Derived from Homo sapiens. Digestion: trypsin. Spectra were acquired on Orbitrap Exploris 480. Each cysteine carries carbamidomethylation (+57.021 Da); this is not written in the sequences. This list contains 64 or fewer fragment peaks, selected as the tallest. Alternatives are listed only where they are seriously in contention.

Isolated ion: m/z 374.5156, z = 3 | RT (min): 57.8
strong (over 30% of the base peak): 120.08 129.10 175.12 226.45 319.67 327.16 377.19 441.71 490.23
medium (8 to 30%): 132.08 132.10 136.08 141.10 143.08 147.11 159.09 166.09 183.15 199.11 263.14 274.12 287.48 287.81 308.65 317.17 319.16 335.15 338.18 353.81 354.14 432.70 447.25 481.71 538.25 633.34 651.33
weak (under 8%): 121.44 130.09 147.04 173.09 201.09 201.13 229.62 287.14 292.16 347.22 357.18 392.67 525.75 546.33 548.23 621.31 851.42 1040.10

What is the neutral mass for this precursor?
From (m/z − 1.00728) × 3 we get 1120.525 Da.

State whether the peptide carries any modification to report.
Negative.

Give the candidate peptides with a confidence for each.
1. AAPEDSGRYR (confidence 99%)

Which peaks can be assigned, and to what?
y1 (175.12) | y2 (338.18) | y5++ (319.67) | y6++ (377.19) | y7++ (441.71) | y8++ (490.23) | y8+++ (327.16) | y9++ (525.75) | b2 (143.08) | y5-NH3 (621.31) | y7-H2O++ (432.70) | Y immonium (136.08)